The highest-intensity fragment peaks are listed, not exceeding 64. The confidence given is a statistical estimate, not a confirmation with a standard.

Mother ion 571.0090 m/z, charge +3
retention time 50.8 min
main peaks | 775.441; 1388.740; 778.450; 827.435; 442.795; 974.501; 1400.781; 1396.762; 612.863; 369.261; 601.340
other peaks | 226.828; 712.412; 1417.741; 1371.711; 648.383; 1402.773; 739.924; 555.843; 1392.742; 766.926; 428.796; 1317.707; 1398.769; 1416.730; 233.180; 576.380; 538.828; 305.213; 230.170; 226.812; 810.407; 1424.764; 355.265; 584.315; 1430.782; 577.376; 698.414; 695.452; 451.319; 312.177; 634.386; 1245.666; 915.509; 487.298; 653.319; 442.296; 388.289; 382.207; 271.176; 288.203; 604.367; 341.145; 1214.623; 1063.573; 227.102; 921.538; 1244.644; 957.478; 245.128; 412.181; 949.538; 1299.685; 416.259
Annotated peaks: y_2 +LR at 288.20; y_3 +Q at 416.26; y_4 +A at 487.30; y_5 +N at 601.34; y_7 +PE at 827.44; y_8 +F at 974.50; b_1^2 +(tmtpro)-K(tmtpro) at 369.26; b_2^2 +F at 442.80; b_4^2 +PE at 555.84; b_5^2 +N at 612.86; b_6^2 +A at 648.38; b_7^2 +Q at 712.41; y_2-17 at 271.18; y_5-17 at 584.32; y_7-17 at 810.41; y_8-17 at 957.48; int. PEN at 341.15; int. PENA at 412.18; intact tag at 305.21
What it could be:
* (tmtpro)-K(tmtpro)FPENAQLR	99%
Theoretical neutral mass: 1710.0074 Da
Mass error: -1.3 ppm
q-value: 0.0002
Residues the ladder does not order: P3-E4, L8-R9

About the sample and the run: The sample was prepared from Bdellovibrio bacteriovorus HD100. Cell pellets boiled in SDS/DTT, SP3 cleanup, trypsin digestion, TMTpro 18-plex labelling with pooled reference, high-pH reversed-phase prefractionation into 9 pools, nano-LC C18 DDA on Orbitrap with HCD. Recorded for this sample: strain: HD100 and K-12 MG1655; material: cell pellet; genotype: wild type; medium: Ca/HEPES buffer. Protease used: trypsin. The experiment used Orbitrap Fusion Lumos as its mass spectrometer.